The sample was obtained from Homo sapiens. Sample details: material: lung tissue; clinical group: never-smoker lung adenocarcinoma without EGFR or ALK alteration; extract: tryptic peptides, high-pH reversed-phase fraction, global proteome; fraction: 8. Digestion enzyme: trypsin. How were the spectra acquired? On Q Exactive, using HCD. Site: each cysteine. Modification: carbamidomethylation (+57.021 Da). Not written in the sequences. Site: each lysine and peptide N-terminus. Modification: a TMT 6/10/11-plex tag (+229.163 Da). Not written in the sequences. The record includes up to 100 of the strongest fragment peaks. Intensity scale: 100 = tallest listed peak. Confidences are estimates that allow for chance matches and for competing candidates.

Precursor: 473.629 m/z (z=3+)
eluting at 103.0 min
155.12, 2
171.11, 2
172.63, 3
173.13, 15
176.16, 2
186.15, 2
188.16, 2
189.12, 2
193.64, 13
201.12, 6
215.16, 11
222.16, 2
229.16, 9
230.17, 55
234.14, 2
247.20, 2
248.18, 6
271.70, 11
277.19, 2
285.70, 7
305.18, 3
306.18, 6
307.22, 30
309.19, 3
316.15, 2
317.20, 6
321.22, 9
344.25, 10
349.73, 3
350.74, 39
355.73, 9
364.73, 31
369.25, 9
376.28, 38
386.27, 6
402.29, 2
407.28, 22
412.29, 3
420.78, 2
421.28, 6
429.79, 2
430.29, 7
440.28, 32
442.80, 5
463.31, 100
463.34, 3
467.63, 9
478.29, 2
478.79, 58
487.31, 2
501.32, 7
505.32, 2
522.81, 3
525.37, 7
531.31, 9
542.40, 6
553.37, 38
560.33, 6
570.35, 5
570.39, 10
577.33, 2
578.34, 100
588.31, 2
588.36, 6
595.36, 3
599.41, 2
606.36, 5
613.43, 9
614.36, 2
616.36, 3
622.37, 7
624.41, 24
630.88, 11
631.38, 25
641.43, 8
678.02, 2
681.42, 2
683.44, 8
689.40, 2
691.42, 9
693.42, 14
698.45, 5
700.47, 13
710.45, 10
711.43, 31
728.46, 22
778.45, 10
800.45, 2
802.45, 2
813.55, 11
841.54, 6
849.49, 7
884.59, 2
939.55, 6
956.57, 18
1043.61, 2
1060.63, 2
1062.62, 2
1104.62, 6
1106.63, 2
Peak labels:
| m/z | ion |
|---|---|
| 173.13 | int SI-CO |
| 193.64 | b1²⁺ |
| 201.12 | int SI |
| 229.16 | b2²⁺ |
| 230.17 | cleaved tag |
| 277.19 | b3-NH3²⁺ |
| 285.70 | b3²⁺ |
| 316.15 | int SID |
| 321.22 | b4²⁺ |
| 355.73 | b5-H2O²⁺ |
| 364.73 | b5²⁺ |
| 376.28 | y1 |
| 386.27 | b1 |
| 421.28 | b6²⁺ |
| 440.28 | b2-NH3 |
| 463.31 | y2 |
| 467.63 | prec-H2O³⁺ |
| 478.79 | b7²⁺ |
| 542.40 | a3 |
| 553.37 | b3-NH3 |
| 560.33 | y3-H2O |
| 570.39 | b3 |
| 578.34 | y3 |
| 613.43 | a4 |
| 624.41 | b4-NH3 |
| 641.43 | b4 |
| 691.42 | y4 |
| 700.47 | a5 |
| 710.45 | b5-H2O |
| 711.43 | b5-NH3 |
| 728.46 | b5 |
| 778.45 | y5 |
| 813.55 | a6 |
| 841.54 | b6 |
| 849.49 | y6 |
| 939.55 | b7-NH3 |
| 956.57 | b7 |
| 1043.61 | b8 |
ID: RALASIDSK
Confidence in the match: 99%
Modifications: only the fixed ones; Formula: C56[13C]8H113N15[15N]2O18; Calculated monoisotopic mass: 1417.8659 Da; Explained intensity: 67%; Bond coverage: 8 of 8; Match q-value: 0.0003; Source protein: Vinculin (VCL, P18206); Position in protein: 268-276; Observed mass: 1417.865 Da; Order taken from the database: none